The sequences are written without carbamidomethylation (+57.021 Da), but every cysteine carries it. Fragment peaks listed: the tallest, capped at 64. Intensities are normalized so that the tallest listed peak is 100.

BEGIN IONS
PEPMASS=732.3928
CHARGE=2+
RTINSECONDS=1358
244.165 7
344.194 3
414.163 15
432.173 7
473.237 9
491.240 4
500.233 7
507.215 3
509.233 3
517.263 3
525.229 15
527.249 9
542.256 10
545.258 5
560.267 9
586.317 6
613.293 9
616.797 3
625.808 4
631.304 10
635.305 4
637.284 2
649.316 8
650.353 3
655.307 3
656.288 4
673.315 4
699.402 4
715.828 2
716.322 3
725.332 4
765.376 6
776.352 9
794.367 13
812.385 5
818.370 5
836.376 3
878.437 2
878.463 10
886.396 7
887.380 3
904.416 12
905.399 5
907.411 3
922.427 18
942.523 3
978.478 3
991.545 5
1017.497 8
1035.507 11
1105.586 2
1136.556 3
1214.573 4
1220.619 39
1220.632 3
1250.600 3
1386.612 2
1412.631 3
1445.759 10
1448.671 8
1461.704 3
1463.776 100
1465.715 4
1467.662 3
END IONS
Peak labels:
- y2 +PK, 244.165
- y5 +KYN[+0.9840], 650.353
- y6 +D, 765.376
- y7 +I, 878.463
- y8 +I, 991.545
- b4, 344.194
- b5 +E, 473.237
- b6 +I, 586.317
- b7 +I, 699.402
- b9 +DK, 942.523
- b10 +Y, 1105.586
- b11 +N[+0.9840], 1220.619
- precursor, 1463.776
Best match: GGKTEIIDKYN[+0.9840]PK
P(correct): 99%
Other possibilities: nothing close
PTMs: deamidation on N11; Chemical formula: C65H106N16O22; Bond coverage: 8 of 12; Taxon: Chryseobacterium nematophagum; Order taken from the database: G1-T4, P12-K13

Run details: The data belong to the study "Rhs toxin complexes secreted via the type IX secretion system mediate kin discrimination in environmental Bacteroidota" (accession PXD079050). Source species: Chryseobacterium nematophagum. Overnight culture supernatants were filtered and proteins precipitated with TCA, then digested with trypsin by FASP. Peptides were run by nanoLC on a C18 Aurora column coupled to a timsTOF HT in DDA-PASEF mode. Sample details: material: culture supernatant (secreted proteins); genotype: wild type; time: overnight culture; extract: TCA precipitation. Digest: trypsin. Measured on timsTOF HT.